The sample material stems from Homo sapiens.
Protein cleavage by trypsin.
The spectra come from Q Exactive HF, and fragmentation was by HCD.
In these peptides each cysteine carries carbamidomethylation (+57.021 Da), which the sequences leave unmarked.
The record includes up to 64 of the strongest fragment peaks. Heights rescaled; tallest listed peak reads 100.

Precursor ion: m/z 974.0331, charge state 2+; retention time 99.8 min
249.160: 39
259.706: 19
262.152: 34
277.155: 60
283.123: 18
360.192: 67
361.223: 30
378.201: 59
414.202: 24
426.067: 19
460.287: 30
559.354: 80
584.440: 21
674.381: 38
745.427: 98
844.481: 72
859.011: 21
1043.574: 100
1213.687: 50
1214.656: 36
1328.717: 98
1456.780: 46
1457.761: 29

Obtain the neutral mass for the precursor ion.
The m/z less the proton mass (1.00728), all multiplied by 2, is 1946.052 Da.

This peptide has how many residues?
Residues: 17.

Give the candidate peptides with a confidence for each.
LYTLQDK[Acetyl]AQVADVVVSR - 99%

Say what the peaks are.
262.152  y2+
361.223  y3+
460.287  y4+
559.354  y5+
674.381  y6+
745.427  y7+
844.481  y8+
1043.574  y10+
1213.687  y11+
1328.717  y12+
1456.780  y13+
277.155  b2+
378.201  b3+
360.192  b3-H2O+
249.160  a2+